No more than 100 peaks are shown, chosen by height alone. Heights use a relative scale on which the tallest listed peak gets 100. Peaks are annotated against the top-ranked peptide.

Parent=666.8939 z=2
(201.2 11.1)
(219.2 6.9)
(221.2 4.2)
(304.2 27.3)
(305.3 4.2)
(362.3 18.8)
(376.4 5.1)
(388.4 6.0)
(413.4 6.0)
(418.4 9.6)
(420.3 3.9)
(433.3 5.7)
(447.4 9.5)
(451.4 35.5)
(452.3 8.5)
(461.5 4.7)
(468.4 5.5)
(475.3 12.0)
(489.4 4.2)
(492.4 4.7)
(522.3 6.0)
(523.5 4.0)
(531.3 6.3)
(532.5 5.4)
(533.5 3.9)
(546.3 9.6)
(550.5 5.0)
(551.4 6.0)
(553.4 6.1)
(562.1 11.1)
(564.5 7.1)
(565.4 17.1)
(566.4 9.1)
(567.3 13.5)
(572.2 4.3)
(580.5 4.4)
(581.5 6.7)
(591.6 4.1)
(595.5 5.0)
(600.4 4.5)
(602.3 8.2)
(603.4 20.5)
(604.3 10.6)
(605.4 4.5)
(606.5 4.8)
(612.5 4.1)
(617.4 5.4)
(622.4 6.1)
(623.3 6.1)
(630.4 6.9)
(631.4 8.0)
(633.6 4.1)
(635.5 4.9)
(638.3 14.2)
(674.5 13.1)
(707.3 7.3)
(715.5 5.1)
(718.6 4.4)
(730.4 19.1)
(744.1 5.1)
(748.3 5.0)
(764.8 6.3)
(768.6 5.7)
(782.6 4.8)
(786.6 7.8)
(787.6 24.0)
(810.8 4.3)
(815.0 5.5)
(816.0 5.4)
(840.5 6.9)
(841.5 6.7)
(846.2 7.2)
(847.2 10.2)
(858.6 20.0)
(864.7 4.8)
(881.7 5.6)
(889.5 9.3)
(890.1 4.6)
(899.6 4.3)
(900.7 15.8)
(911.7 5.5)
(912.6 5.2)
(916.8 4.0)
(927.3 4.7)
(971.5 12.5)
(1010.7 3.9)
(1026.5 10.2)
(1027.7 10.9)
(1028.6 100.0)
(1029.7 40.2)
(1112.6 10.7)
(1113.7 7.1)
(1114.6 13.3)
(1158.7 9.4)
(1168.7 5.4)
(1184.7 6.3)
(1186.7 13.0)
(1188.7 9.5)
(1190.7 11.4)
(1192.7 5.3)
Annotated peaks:
* 304.2 = y2 +ER
* 433.3 = y3 +E
* 546.3 = y4 +L
* 730.4 = y6 +AL
* 858.6 = y7 +Q
* 971.5 = y8 +L
* 362.3 = b1 +(itraq8)-G
* 475.3 = b2 +L
* 603.4 = b3 +Q
* 674.5 = b4 +A
* 787.6 = b5 +L
* 900.7 = b6 +L
* 1158.7 = b8 +EE
* 840.5 = y7-H2O
* 447.4 = a2
* 604.3 = b3 M+1
Candidate sequences: {"(itraq8)-GLQALLEER": 0.99}
Elemental formula: C51[13C]7H101N16[15N]O18; Calculated mass: 1331.7716 Da; Intensity explained: 25%; Protein: Coiled-coil and C2 domain-containing protein 1B (Cc2d1b, Q5FVK6); Residues: 166-174; Neutral mass: 1331.773 Da; Stretches of unproven order: none

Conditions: Origin (species): Rattus rattus. The peptides come from proteins digested with trypsin. Instrument: LTQ Orbitrap Velos, CID. MS2 resolution: low (0.5 m/z tolerance).